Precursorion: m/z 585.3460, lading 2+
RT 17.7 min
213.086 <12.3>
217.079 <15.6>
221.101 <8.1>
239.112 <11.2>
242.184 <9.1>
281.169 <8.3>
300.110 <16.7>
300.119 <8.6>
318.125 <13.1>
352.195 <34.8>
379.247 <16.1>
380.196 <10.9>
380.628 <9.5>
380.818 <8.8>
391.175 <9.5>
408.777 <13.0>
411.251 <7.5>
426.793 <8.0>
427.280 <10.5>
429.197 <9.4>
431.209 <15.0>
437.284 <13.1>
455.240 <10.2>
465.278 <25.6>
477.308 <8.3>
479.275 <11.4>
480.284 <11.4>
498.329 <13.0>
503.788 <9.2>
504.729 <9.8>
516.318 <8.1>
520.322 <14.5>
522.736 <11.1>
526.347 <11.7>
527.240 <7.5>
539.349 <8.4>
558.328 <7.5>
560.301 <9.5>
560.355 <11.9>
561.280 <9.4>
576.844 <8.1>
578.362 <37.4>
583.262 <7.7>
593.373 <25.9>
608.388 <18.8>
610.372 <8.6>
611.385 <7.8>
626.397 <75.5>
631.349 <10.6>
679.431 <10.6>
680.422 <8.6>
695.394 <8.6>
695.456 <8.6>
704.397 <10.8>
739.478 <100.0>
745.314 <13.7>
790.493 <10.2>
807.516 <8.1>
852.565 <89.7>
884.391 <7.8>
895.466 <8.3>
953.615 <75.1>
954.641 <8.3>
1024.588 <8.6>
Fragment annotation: 626.397 = y5 | 739.478 = y6 +L | 852.565 = y7 +L | 426.793 = y7²⁺ | 953.615 = y8 +T | 477.308 = y8²⁺ | 217.079 = b2 +SE | 318.125 = b3 +T | 431.209 = b4 +L | 895.466 = b8 | 608.388 = y5-H2O | 300.119 = b3-H2O | 503.788 = b9-NH3²⁺ | 576.844 = prec-NH3²⁺ | 221.101 = internal TH-H2O | 239.112 = internal TH | 242.184 = internal LK | 352.195 = internal LTH | 465.278 = internal LLTH
Proposed sequence: SETLLTHLKK
Est. probability: 90%
Close rivals: none close
PTMs: none
Theoretical neutral mass: 1168.6816 Da
Precursor error: -3.5 ppm
Explained intensity: 52%
Bond coverage: 5 of 9
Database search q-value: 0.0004
Source protein: Transcobalamin II (tcn2, A0A8C9XW18)
Order not shown by the fragments: S1-E2, T6-L8

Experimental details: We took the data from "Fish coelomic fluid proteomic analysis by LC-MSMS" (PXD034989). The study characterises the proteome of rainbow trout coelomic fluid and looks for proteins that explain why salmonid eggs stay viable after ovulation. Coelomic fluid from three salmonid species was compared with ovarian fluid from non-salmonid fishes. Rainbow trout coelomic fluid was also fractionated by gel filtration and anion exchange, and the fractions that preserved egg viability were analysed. Enzymatic digestion was performed using trypsin. MS/MS acquired on timsTOF Pro.